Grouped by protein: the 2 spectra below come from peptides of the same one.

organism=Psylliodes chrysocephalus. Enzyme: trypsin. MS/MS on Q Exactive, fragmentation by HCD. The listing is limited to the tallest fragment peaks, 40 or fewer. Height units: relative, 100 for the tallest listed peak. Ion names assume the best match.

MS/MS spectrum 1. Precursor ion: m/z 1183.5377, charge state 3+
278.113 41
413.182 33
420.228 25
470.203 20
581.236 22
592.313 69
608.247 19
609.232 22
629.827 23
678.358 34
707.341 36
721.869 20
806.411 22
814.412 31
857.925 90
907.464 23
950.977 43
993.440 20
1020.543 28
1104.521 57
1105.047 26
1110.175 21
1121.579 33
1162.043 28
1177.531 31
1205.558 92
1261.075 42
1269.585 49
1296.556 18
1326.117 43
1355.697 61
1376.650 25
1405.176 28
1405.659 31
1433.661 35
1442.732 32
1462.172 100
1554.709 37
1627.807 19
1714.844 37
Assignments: y3 +C[Carbamidomethyl]IK 420.228 | y5 +TA 592.313 | y6 +D 707.341 | y7 +V 806.411 | y9 +TL 1020.543 | y10 +T 1121.579 | y11^2 +H 629.827 | y12 +P 1355.697 | y12^2 678.358 | y13 +S 1442.732 | y13^2 721.869 | y15 +GQ 1627.807 | y15^2 814.412 | y16 +S 1714.844 | y16^2 857.925 | y17^2 +V 907.464 | y18^2 +S 950.977 | y20^2 +C[Carbamidomethyl]F 1104.521 | y21^2 +D 1162.043 | y22^2 +S 1205.558 | y23^2 +Q 1269.585 | y24^2 +L 1326.117 | y25^2 +T 1376.650 | y26^2 +G 1405.176 | y27^2 +G 1433.661 | y28^2 +G 1462.172 | y30^2 +GQ 1554.709 | y32^3 +GY 1110.175 | b3 +GYG 278.113 | y23-17^2 1261.075 | b6-18 608.247 | b6-17 609.232 | b11-18 993.440 | precursor-18^3 1177.531
First choice: GYGYGQGGGTLQSDC[Carbamidomethyl]FSVSGQSPHTTLVDTAC[Carbamidomethyl]IK (secure)

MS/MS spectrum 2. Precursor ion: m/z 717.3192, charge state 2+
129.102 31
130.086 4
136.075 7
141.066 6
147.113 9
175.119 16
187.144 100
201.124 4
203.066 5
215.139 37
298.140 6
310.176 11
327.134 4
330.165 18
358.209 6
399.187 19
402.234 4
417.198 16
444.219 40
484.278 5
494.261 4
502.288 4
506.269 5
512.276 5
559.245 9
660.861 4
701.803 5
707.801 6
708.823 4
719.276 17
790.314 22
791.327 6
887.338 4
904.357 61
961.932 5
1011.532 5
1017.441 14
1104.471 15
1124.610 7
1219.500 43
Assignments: y1 +R 175.119 | y4 +GPD 444.219 | y5 +D 559.245 | y6 +C[Carbamidomethyl] 719.276 | y7 +A 790.314 | y8 +N 904.357 | y9 +I 1017.441 | y10 +S 1104.471 | y11 +D 1219.500 | b2 +TL 215.139 | b3 +D 330.165 | b4 +S 417.198 | y8-17 887.338 | b4-18 399.187 | b5-18 512.276 | a2 187.144 | int SI 201.124 | int DS 203.066
First choice: TLDSINAC[Carbamidomethyl]DGPDR (secure)

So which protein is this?
LIM zinc-binding domain-containing protein (PSYICH_LOCUS7590, A0A9P0CQ77).

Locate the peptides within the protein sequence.
GYGYGQGGGTLQSDCFSVSGQSPHTTLVDTACIK (177-210), TLDSINACDGPDR (250-262).

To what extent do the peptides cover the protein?
Residues covered: 47; residues in the protein: 491; coverage: 10%.